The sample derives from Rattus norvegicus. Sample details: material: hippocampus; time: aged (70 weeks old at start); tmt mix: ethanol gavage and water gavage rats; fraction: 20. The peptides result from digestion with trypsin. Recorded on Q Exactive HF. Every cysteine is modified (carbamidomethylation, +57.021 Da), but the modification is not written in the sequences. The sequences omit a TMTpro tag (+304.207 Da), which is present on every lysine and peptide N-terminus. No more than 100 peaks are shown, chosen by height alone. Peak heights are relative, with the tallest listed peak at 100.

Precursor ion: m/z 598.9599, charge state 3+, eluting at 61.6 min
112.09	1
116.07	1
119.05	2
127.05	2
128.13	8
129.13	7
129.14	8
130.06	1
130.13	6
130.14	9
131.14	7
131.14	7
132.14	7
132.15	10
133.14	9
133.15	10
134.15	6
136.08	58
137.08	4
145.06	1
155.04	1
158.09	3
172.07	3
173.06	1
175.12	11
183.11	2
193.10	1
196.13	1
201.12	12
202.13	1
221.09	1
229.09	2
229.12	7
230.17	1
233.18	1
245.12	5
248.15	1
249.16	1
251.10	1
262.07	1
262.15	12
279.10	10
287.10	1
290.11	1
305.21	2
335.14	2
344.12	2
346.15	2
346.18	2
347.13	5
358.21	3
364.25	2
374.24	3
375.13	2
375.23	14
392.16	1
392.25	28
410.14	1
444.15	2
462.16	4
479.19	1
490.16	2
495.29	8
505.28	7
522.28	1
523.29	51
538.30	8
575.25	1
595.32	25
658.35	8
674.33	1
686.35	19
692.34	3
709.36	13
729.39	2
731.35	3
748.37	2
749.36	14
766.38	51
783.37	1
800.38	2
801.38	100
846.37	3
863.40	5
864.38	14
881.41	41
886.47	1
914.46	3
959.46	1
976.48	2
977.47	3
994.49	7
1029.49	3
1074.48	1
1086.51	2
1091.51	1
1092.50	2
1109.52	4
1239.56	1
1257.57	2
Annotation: 112.09 imm. R-NH3, 128.13 tag reporter, 129.13 tag reporter, 129.14 tag reporter, 130.13 tag reporter, 130.14 tag reporter, 131.14 tag reporter, 131.14 tag reporter, 132.14 tag reporter, 132.15 tag reporter, 133.14 tag reporter, 133.15 tag reporter, 134.15 tag reporter, 136.08 imm. Y, 137.08 imm. Y M+1, 145.06 DG-CO internal, 158.09 y1-NH3, 172.07 GN internal, 173.06 DG internal, 175.12 y1, 183.11 IS-H2O internal, 193.10 GY-CO internal, 201.12 IS internal, 202.13 IS internal M+1, 221.09 GY internal, 229.09 GNG internal, 229.12 DL internal, 245.12 y2-NH3, 251.10 YD-CO internal, 262.15 y2, 279.10 YD internal, 287.10 DGN internal, 305.21 tag ion, 344.12 DGNG internal, 346.18 y6-H2O^2, 358.21 y3-NH3, 364.25 a1, 375.23 y3, 392.16 GNGY internal, 392.25 b1, 410.14 MYD internal, 495.29 a2, 505.28 b2-H2O, 523.29 b2, 538.30 y4, 595.32 y5, 658.35 a3, 686.35 b3, 692.34 y6-NH3, 709.36 y6, 748.37 y7-H2O, 749.36 y7-NH3, 766.38 y7, 783.37 b4-H2O, 801.38 b4, 863.40 y8-H2O, 864.38 y8-NH3, 881.41 y8, 886.47 a5, 914.46 b5, 976.48 y9-H2O, 977.47 y9-NH3, 994.49 y9, 1029.49 b6, 1086.51 b7, 1091.51 y10-H2O, 1092.50 y10-NH3, 1109.52 y10, 1239.56 b9-H2O, 1257.57 b9
Hits:
#1 SMYDLDGNGYISR, probability 0.99
Modifications: only the fixed ones | Calculated mass: 1793.8579 Da | Precursor error: -0.0 ppm | Intensity explained: 93% | Cleavages seen: 12 of 12 | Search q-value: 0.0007 | Precursor neutral mass: 1793.858 Da | Cleavage: one end was not made by the enzyme | Residues the ladder does not order: none